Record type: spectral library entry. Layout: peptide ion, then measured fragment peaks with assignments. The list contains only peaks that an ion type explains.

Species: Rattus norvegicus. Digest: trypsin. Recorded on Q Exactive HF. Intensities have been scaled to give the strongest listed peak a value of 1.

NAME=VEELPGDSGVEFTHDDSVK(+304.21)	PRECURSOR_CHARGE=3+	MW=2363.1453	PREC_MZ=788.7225
1893.916, 1.00 <y15>
229.118, 0.72 <b2>
358.161, 0.52 <b3>
201.123, 0.34 <a2>
1004.534, 0.31 <y6>
451.320, 0.24 <y1>
867.475, 0.24 <y5>
1105.583, 0.23 <y7>
1796.863, 0.21 <y14>
1624.815, 0.19 <y12>
1381.692, 0.17 <y9>
1252.651, 0.17 <y8>
1875.906, 0.16 <y15-H2O>
637.421, 0.15 <y3>
752.448, 0.15 <y4>
270.109, 0.11 <int(PGD)>
259.092, 0.11 <int(EE)>
1537.783, 0.09 <y11>
1739.842, 0.08 <y13>
372.174, 0.06 <int(EEL)>
110.071, 0.06 <H immonium>
550.389, 0.06 <y2>
513.230, 0.06 <int(PGDSGV)>
1363.683, 0.06 <y9-H2O>
215.139, 0.05 <int(EL-CO)>
414.162, 0.05 <int(PGDSG)>
1480.762, 0.05 <y10>
471.245, 0.03 <b4>
330.166, 0.03 <a3>
1606.804, 0.03 <y12-H2O>
241.082, 0.03 <int(EE-H2O)>
357.141, 0.03 <int(PGDS)>
443.250, 0.03 <a4>
305.215, 0.03 <whole tag>
155.082, 0.03 <int(PG)>
243.134, 0.03 <int(EL)>
354.165, 0.03 <int(EEL-H2O)>
340.150, 0.02 <b3-H2O>
Confidence: confident

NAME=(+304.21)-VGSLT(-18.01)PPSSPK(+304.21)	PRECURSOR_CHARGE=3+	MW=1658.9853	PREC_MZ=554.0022
813.513, 1.00 <a6>
548.371, 0.55 <y2>
819.487, 0.43 <y5>
548.335, 0.39 <b3>
744.456, 0.21 <b5>
661.419, 0.18 <b4>
722.435, 0.14 <y4>
461.303, 0.14 <b2>
635.403, 0.13 <y3>
451.319, 0.13 <y1>
716.461, 0.12 <a5>
153.102, 0.10 <int(T(-18.01)P-CO)>
404.282, 0.10 <b1>
181.097, 0.09 <int(T(-18.01)P)>
916.540, 0.09 <y6>
530.325, 0.07 <b3-H2O>
841.508, 0.07 <b6>
520.340, 0.06 <a3>
633.425, 0.06 <a4>
643.408, 0.05 <b4-H2O>
305.214, 0.04 <whole tag>
823.498, 0.04 <b6-H2O>
1007.583, 0.03 <b8-H2O>
1025.593, 0.03 <b8>
376.287, 0.03 <a1>
801.477, 0.03 <y5-H2O>
617.392, 0.02 <y3-H2O>
997.599, 0.02 <a8>
282.144, 0.02 <int(PPS)>
726.445, 0.02 <b5-H2O>
264.134, 0.02 <int(PPS-H2O)>
157.097, 0.02 <int(PS-CO)>
185.091, 0.02 <int(PS)>
938.561, 0.01 <b7>
1094.613, 0.01 <b9-H2O>
704.424, 0.01 <y4-H2O>
Confidence: fairly confident

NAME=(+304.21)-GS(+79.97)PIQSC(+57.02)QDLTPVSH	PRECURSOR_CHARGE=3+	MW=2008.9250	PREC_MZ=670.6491
439.229, 1.00 <y4>
243.108, 0.81 <y2>
156.076, 0.67 <y1>
110.071, 0.63 <H immonium>
305.214, 0.59 <whole tag>
431.257, 0.57 <b2-H3PO4>
739.368, 0.51 <b4>
711.376, 0.39 <a4>
641.393, 0.39 <b4-H3PO4>
528.310, 0.36 <b3-H3PO4>
540.277, 0.32 <y5>
225.098, 0.27 <y2-H2O>
284.160, 0.20 <int(PVS)>
769.451, 0.19 <b5-H3PO4>
653.362, 0.16 <y6>
266.150, 0.14 <int(PVS-H2O)>
529.236, 0.14 <b2>
867.432, 0.13 <b5>
491.155, 0.12 <int(SC(+57.02)QD)>
879.420, 0.11 <y8-NH3>
404.124, 0.11 <int(C(+57.02)QD)>
768.386, 0.11 <y7>
Confidence: confident